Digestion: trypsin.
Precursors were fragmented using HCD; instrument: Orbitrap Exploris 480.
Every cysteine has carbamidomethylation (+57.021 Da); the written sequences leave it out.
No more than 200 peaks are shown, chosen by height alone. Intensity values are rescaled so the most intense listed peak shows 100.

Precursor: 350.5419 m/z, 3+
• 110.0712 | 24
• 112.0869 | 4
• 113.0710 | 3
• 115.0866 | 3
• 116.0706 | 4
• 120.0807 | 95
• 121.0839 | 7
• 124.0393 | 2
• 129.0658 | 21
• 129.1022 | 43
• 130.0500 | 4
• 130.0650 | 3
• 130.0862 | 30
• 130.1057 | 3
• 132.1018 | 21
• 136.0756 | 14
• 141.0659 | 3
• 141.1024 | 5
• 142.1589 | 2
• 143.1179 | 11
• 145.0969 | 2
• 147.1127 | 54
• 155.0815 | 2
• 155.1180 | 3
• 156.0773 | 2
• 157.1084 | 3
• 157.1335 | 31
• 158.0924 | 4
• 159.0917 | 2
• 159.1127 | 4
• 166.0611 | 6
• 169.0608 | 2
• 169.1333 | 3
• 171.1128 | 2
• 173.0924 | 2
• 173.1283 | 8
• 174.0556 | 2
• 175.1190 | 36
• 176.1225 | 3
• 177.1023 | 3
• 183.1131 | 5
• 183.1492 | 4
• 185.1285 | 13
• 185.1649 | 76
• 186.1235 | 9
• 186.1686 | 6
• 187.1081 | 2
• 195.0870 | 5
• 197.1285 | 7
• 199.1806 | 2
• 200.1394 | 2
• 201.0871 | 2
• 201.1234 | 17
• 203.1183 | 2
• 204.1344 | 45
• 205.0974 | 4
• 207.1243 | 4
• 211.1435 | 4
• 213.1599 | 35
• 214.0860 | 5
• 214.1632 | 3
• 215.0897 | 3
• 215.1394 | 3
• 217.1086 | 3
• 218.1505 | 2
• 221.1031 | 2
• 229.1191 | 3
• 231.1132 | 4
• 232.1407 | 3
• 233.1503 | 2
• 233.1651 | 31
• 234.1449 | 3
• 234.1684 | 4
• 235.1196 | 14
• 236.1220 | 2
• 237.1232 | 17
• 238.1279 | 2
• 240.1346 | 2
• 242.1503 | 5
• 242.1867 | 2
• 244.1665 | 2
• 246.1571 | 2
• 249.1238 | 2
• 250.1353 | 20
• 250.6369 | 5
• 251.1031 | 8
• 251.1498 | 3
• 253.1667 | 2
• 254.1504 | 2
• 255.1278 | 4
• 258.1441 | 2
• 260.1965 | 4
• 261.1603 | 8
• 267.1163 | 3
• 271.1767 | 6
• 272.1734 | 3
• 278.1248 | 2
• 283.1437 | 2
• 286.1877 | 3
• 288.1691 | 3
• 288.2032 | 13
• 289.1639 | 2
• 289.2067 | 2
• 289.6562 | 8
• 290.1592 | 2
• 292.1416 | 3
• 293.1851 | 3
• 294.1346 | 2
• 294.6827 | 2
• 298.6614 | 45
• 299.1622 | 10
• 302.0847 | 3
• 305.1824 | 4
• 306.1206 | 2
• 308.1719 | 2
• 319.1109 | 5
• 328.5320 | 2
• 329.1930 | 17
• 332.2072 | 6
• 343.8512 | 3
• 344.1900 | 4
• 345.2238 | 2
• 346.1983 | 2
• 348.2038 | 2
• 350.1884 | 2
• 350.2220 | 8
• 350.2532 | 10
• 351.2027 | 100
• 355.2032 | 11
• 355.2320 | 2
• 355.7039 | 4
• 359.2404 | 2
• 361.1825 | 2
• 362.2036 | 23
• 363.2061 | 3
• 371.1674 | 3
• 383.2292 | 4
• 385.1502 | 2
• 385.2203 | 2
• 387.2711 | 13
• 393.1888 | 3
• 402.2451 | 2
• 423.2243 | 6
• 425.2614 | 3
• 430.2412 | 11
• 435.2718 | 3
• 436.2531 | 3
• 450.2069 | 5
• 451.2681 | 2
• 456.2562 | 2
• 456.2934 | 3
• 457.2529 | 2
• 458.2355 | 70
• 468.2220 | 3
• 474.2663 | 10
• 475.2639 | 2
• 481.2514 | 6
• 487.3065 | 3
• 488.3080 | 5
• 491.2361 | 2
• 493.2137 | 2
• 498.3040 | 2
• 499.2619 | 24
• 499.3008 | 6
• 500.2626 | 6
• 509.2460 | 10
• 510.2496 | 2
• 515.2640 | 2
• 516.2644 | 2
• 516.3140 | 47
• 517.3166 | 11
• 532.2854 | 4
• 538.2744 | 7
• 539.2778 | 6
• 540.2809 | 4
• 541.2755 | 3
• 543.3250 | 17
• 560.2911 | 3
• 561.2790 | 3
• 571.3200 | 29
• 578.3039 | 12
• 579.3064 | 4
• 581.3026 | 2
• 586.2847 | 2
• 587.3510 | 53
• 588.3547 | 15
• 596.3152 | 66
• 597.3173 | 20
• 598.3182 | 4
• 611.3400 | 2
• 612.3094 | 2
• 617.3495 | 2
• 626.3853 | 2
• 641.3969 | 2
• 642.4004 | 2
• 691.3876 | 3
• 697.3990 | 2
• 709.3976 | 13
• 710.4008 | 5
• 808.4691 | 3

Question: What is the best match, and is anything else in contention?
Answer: GALVLPHGTGK - 99%

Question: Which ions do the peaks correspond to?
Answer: 596.3152: y6; 147.1127: y1; 204.1344: y2; 298.6614: y6^2+; 129.1022: y1-H2O; 130.0862: y1-NH3; 499.2619: y5; 110.0712: imm. H; 362.2036: y4; 129.0658: b2; 250.1353: y5^2+; 597.3173: y6 isotope; 709.3976: y7; 578.3039: y6-H2O; 355.2032: y7^2+; 299.1622: y6^2+ isotope; 186.1235: y2-H2O; 289.6562: y6-H2O^2+; 481.2514: y5-H2O; 500.2626: y5 isotope; 242.1503: b3; 250.6369: y5^2+ isotope; 710.4008: y7 isotope; 450.2069: int(PHGTG); 579.3064: y6-H2O isotope; 598.3182: y6 2nd isotope; 305.1824: y3; 355.7039: y7^2+ isotope; 344.1900: y4-H2O; 292.1416: int(PHG); 393.1888: int(PHGT); 691.3876: y7-H2O; 808.4691: y8; 363.2061: y4 isotope; 348.2038: int(LPH); 187.1081: y2-NH3; 290.1592: y6-H2O^2+ isotope; 346.1983: y7-H2O^2+; 173.0924: y4-NH3^2+

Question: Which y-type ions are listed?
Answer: y1, y2, y3, y4, y5, y6, y7 and y8.

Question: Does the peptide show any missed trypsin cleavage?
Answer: No, none.

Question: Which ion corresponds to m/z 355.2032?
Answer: The peak at m/z 355.2032 is the ion y7^2+, which here means the last 7 residues (LPHGTGK), charge 2+.